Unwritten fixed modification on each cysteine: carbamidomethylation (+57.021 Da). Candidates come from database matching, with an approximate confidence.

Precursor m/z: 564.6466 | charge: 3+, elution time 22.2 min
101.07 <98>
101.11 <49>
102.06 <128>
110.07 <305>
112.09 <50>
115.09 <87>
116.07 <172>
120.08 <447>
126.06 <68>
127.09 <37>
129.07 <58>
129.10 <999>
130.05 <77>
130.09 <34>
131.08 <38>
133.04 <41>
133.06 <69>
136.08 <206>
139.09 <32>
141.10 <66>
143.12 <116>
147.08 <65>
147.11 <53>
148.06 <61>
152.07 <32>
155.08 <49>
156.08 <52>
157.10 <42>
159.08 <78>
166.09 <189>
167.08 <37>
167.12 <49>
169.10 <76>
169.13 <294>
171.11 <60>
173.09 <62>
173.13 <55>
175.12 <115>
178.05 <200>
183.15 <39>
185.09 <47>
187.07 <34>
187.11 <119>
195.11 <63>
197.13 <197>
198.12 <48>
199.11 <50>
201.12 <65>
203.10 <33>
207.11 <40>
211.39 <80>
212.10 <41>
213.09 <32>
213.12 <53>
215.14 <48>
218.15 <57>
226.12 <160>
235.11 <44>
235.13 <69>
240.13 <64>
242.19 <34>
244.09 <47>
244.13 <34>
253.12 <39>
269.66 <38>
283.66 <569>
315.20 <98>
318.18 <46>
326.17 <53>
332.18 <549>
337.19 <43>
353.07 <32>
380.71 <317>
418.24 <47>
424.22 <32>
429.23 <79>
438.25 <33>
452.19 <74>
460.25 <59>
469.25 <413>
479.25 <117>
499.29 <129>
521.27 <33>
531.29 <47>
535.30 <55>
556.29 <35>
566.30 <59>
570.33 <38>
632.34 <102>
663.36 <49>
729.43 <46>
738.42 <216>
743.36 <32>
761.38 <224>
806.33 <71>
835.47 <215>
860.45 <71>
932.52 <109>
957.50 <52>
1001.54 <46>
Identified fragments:
* 147.11 = y1
* 218.15 = y2
* 315.20 = y3
* 499.29 = y5
* 570.33 = y6
* 738.42 = y8
* 835.47 = y9
* 418.24 = y9++
* 932.52 = y10
* 469.25 = b4
* 235.13 = b4++
* 566.30 = b5
* 283.66 = b5++
* 663.36 = b6
* 332.18 = b6++
* 380.71 = b7++
* 429.23 = b8++
* 129.10 = y1-H2O
* 130.09 = y1-NH3
* 201.12 = y2-NH3
* 240.13 = internal-PAA
* 337.19 = internal-PPAA
* 424.22 = internal-PAAPS
* 460.25 = internal-PPPPA
* 521.27 = internal-PPAAPS
* 531.29 = internal-PPPPAA
* 101.07 = immonium Q
* 101.11 = immonium K
* 112.09 = immonium R-NH3
Top candidate: SRPQPPPPPPAAPSPAK
Certainty: 99%
Modified residues: none; Precursor error: +1.5 ppm; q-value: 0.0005; Measured neutral mass: 1690.918 Da; Specificity: one end was not made by the enzyme; Order not shown by the fragments: S1-Q4, P10-A11, P13-S14

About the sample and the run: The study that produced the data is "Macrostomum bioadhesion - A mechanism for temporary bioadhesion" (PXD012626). Species of origin: Macrostomum lignano. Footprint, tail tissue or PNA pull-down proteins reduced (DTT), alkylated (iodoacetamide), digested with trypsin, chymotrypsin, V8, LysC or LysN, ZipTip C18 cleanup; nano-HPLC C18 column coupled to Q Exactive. Sample conditions: strain: DV1; material: tail tissue; extract: deglycosylated. The enzyme used for digestion was Lys-N. Which instrument and fragmentation? Q Exactive and HCD.